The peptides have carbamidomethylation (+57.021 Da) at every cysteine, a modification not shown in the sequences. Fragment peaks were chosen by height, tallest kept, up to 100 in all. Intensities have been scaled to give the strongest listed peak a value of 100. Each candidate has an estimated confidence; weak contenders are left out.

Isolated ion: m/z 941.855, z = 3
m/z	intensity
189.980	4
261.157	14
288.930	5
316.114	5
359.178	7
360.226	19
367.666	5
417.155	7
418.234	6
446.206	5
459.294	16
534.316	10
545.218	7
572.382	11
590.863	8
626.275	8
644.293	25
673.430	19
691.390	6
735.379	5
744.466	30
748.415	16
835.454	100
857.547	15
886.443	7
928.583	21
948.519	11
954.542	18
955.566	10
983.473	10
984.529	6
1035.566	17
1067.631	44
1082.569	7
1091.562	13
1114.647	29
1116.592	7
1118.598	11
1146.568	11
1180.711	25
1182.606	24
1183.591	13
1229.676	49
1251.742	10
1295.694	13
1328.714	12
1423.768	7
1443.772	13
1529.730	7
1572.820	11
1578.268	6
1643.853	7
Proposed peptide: VMQSGKPLLIIAEDVDGEALATLVVNK (confidence 99%)
Modified residues: none
Share of listed intensity explained: 52%
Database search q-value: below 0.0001
Protein's organism: Ferrimicrobium acidiphilum
Precursor neutral mass: 2822.543 Da
Residues the ladder does not order: V1-Q3, G5-L9, G17-E18, N26-K27
Assigned peaks: y2 at 261.157, y3 at 360.226, y4 at 459.294, y5 at 572.382, y6 at 673.430, y7 at 744.466, y8 at 857.547, y9 at 928.583, y11 at 1114.647, y12 at 1229.676, y14 at 1443.772, y15 at 1572.820, y16 at 1643.853, b3 at 359.178, b4 at 446.206, b9 at 954.542, b10 at 1067.631, b10 2+ at 534.316, b11 at 1180.711, b11 2+ at 590.863, b12 at 1251.742, b14 2+ at 748.415, internal-AED at 316.114

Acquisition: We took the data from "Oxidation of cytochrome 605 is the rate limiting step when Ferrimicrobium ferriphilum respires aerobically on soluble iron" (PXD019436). Taxonomy: Ferrimicrobium acidiphilum DSM 19497. The sample: strain: DSM 19497; material: cells. Digest: trypsin. Instrument = Orbitrap Fusion; fragmentation = HCD.